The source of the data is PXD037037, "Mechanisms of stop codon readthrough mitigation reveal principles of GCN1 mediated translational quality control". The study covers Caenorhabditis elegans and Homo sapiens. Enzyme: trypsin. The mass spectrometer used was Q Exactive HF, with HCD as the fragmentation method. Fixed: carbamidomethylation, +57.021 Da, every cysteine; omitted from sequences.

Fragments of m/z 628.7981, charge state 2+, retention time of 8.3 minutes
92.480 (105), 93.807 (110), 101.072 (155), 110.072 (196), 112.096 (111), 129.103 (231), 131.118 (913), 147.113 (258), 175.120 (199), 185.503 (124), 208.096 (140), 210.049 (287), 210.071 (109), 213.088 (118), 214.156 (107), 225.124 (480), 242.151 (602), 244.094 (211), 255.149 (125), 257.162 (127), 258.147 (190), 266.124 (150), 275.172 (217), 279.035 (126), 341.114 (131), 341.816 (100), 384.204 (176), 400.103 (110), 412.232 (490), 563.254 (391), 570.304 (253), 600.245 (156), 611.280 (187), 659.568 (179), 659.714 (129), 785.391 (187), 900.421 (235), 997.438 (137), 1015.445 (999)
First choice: LQDDSQSAHQK [confident]
Mods: none
Chemical formula: C50H81N17O21
Calculated mass: 1255.5793 Da
Mass error: +1.9 ppm
Cleavages seen: 7 of 10
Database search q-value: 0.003
Protein: Protein containing ALS2cr12 (ALS2CR12) signature (pals-39, B6EU64)
Protein's organism: Caenorhabditis elegans
Observed mass: 1255.582 Da
Order not fixed by the main ion series: L1-Q2, S5-Q6, S7-A8
Peak annotations: [(101.072, "Imm-Q"), (110.072, "Imm-H"), (129.103, "y1-H2O"), (147.113, "y1"), (214.156, "a2"), (225.124, "b2-NH3"), (242.151, "b2"), (244.094, "int(QD)"), (257.162, "y2-H2O"), (258.147, "y2-NH3"), (266.124, "int(HQ)"), (275.172, "y2"), (412.232, "y3"), (563.254, "y10-H2O^2+"), (570.304, "y5"), (785.391, "y7"), (900.421, "y8"), (997.438, "y9-H2O"), (1015.445, "y9")]